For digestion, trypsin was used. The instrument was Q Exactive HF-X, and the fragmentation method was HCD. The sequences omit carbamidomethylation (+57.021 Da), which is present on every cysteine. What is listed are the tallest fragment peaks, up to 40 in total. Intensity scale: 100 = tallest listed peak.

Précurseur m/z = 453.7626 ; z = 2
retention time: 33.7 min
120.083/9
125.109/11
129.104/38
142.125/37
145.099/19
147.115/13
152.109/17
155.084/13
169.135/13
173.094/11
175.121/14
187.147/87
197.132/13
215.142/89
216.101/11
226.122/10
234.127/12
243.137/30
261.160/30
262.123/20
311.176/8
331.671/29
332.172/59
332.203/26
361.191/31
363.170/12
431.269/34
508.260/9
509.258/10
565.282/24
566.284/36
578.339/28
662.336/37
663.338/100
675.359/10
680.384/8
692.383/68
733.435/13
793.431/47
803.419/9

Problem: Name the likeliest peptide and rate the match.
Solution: LTNFVANK
P(correct): 0.99

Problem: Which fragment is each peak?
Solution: 147.115 y1 +K, 261.160 y2 +N, 431.269 y4 +VA, 578.339 y5 +F, 692.383 y6 +N, 793.431 y7 +T, 215.142 b2 +LT, 129.104 y1-H2O, 675.359 y6-NH3, 197.132 b2-H2O, 311.176 b3-H2O, 187.147 a2, 363.170 int TNF, 120.083 F immonium
Further peaks fit a co-eluting peptide: IEPGFGER, charge 2, m/z 452.74; its peaks: 175.121 y1, 243.137 b2, 361.191 y3, 508.260 y4, 565.282 y5, 662.336 y6